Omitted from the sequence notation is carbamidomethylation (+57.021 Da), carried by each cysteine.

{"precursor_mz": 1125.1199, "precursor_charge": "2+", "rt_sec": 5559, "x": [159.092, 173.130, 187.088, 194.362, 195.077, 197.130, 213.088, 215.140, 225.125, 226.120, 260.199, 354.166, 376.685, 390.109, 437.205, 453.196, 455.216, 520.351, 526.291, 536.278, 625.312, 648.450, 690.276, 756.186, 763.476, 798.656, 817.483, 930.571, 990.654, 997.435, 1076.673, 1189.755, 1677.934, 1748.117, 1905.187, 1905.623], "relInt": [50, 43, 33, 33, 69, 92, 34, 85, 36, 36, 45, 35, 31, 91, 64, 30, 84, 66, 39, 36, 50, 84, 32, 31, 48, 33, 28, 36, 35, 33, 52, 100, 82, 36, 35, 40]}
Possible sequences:
1) ELETVCNDVLSLLDKFLIK, probability 90%
Modifications: only the fixed ones
Calculated monoisotopic mass: 2248.2025 Da
Precursor mass error: +10.1 ppm
Share of listed intensity explained: 45%
Bonds covered: 7 of 18
Protein match: 14-3-3 protein eta (YWHAH, Q04917)
Position in protein: 92-110
Observed mass: 2248.225 Da
Order taken from the database: E1-V5, C6-V9, S11-L13, F16-L17, I18-K19
Identified fragments:
260.199 → y2+
520.351 → y4+
648.450 → y5+
763.476 → y6+
1076.673 → y9+
1189.755 → y10+
1677.934 → y14+
225.125 → b2-H2O+
354.166 → b3-H2O+
455.216 → b4-H2O+
215.140 → a2+
390.109 → int(CND)

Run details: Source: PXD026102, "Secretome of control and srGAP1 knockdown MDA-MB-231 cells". Species of origin: Homo sapiens. Experimental condition: strain: MDA-MB-231; material: conditioned medium (secretome); health: breast cancer; time: 48 h conditioning. Digest: trypsin. Instrument | Q Exactive HF.